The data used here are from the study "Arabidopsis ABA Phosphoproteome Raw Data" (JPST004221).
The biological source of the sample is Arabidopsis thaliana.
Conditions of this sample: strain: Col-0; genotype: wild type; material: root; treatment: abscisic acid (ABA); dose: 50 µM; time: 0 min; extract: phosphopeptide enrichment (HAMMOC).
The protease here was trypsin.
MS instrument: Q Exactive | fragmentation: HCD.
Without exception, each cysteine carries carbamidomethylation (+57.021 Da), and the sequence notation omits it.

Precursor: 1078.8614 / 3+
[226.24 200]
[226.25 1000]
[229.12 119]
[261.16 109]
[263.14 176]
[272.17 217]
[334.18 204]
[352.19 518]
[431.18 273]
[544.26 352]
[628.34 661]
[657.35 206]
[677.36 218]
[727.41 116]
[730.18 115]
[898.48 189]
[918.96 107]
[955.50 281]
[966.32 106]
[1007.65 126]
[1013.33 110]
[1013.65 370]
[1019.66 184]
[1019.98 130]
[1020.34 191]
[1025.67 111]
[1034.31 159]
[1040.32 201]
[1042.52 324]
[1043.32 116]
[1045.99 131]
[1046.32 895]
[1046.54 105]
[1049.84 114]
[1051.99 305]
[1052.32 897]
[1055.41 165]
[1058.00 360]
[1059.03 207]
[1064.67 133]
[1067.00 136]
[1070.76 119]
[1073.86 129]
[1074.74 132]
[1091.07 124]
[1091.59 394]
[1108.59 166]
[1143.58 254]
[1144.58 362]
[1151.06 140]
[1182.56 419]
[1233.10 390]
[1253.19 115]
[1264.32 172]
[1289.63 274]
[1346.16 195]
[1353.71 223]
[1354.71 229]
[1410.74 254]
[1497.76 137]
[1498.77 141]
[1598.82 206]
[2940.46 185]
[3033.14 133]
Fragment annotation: 1182.56 = y_19^2 | 1289.63 = y_21^2 +IT | 1346.16 = y_22^2 +I | 229.12 = b_2 +DL | 431.18 = b_4 +SD | 544.26 = b_5 +I | 657.35 = b_6 +I
Candidate peptides:
#1 DLSDIIITPSPVM[+15.9949]FQEDHDVW[+3.9949]NVQLFR, speculative, 30%
Precursor neutral mass: 3233.562 Da